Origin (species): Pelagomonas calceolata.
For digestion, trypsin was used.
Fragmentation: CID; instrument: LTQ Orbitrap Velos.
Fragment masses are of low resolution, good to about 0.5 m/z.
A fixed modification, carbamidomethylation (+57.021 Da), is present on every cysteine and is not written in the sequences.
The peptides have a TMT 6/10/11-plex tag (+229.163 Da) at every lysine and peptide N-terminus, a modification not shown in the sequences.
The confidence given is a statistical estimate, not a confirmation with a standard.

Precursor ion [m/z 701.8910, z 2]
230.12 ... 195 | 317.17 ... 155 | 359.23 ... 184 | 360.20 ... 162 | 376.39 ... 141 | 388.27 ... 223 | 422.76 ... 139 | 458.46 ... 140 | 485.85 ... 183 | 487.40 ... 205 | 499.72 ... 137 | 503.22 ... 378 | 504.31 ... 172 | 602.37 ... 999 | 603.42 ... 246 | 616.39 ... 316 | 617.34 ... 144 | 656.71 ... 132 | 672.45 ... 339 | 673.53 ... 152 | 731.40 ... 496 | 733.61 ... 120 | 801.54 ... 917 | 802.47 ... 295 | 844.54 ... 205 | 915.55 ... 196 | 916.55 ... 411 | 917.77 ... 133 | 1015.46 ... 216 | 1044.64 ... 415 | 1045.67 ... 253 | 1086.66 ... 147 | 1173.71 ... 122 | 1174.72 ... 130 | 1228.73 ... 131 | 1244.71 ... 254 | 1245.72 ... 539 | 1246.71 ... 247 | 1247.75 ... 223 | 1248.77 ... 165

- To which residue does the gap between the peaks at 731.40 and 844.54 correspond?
  The difference is 113.14, which corresponds to leucine or isoleucine (L/I), residue mass 113.08.

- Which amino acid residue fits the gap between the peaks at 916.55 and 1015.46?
  Subtraction gives 98.91, which matches the residue mass of valine (V) (99.07).

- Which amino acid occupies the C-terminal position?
  Arginine, i.e. R.

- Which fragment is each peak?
  317.17: b1
359.23: y3
388.27: b2
487.40: b3
602.37: b4
603.42: b4 13C
672.45: y6
673.53: y6 13C
731.40: b5
801.54: y7
802.47: y7 13C
844.54: b6
915.55: b7
916.55: y8
1015.46: y9
1044.64: b8
1045.67: b8 13C
1086.66: y10
1228.73: b10

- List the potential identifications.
  1. SAVDELAELAR | very strong, 99%

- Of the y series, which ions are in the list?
  y3, y6, y7, y8, y9 and y10.

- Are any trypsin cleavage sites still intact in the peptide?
  Zero missed sites.

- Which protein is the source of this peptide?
  Vesicle-fusing ATPase (PECAL_2P22620, A0A8J2SL94), residues 86 to 96.

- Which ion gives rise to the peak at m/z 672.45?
  The annotation at m/z 672.45 is y6, which stands for the last 6 residues (LAELAR), charge 1+.